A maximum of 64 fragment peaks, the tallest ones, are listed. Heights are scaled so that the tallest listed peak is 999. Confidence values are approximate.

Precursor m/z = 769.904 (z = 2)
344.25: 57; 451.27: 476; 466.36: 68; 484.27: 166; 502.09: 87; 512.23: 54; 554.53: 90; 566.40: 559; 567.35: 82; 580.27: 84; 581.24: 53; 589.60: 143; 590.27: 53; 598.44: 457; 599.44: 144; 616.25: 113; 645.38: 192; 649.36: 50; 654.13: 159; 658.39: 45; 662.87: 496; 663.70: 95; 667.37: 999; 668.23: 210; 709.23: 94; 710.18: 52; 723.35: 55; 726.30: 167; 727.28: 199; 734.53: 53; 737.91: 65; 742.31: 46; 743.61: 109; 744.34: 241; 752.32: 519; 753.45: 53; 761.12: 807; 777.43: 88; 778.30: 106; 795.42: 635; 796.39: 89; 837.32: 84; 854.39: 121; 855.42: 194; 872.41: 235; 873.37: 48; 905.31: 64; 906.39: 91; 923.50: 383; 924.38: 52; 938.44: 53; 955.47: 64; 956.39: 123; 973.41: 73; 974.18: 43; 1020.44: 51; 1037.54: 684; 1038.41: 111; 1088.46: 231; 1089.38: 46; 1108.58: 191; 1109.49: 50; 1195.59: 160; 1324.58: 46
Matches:
- TIESANQQTDK(tmtpro) (very strong, 99%)
PTMs: a TMTpro tag on K11
Elemental formula: C57[13C]7H108N16[15N]2O25
Calculated mass: 1537.7909 Da
Matched intensity: 77%
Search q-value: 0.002
Taxon: Homo sapiens
Stretches of unproven order: T1-I2
Peak annotations: 344.25 [b3]; 451.27 [y1]; 484.27 [b5-H2O]; 566.40 [y2]; 567.35 [y2 iso1]; 598.44 [y8²⁺]; 616.25 [b6]; 649.36 [y3-H2O]; 662.87 [y9²⁺]; 667.37 [y3]; 668.23 [y3 iso1]; 726.30 [b7-H2O]; 727.28 [b7-NH3]; 744.34 [b7]; 761.12 [p-H2O²⁺]; 777.43 [y4-H2O]; 795.42 [y4]; 796.39 [y4 iso1]; 854.39 [b8-H2O]; 855.42 [b8-NH3]; 872.41 [b8]; 873.37 [b8 iso1]; 906.39 [y5-NH3]; 923.50 [y5]; 924.38 [y5 iso1]; 955.47 [b9-H2O]; 956.39 [b9-NH3]; 973.41 [b9]; 1020.44 [y6-NH3]; 1037.54 [y6]; 1038.41 [y6 iso1]; 1088.46 [b10]; 1089.38 [b10 iso1]; 1108.58 [y7]; 1109.49 [y7 iso1]; 1195.59 [y8]; 1324.58 [y9]

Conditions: Material from Homo sapiens was analysed. The study asks which host proteins associate with Zika virus subgenomic flaviviral RNA (sfRNA) during infection. HEK293 cells expressing a BoxB-tagged sfRNA or a control RNA motif together with the BASU biotin ligase were infected with Zika virus or mock-infected, and biotinylated proteins were captured on streptavidin and quantified by isobaric-labelled LC-MS/MS. The protease here was trypsin. Acquisition: CID on Q Exactive HF. MS2 resolution: low (0.5 m/z tolerance).